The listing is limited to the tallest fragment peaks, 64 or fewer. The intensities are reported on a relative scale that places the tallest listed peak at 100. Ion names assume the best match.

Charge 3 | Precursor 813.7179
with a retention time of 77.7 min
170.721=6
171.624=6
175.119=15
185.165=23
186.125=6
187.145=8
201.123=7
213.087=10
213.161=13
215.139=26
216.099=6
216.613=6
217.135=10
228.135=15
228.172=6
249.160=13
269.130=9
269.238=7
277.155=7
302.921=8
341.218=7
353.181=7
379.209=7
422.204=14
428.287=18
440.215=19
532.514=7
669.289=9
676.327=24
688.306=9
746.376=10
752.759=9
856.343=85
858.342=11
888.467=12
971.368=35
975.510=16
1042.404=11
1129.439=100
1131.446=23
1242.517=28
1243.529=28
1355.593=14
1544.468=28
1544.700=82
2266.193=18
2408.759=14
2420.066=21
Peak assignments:
ion	m/z
y1	175.119
a2	215.139
y3	379.209
b4-H2O	440.215
y7	856.343
y8	971.368
y9	1042.404
y10	1129.439
y11	1242.517
y11 M+1	1243.529
y12	1355.593
Peptide call: ELNTIDGPMIIISADGMC(+57.02)EFGR - fairly confident, 90%
Chemical formula: C103H167N27O35S3
Calculated mass: 2438.1280 Da
Precursor mass error: +1.6 ppm
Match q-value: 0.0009
Neutral mass: 2438.132 Da

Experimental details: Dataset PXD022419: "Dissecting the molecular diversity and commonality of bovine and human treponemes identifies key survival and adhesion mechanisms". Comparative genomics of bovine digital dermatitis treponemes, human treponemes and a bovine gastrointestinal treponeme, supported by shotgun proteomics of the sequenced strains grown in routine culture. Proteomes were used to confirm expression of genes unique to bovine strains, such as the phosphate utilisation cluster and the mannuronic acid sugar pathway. Conditions of this sample: organism: Treponema phagedenis; material: cell pellet. Enzymatic digestion was performed using trypsin. MS used: Q Exactive.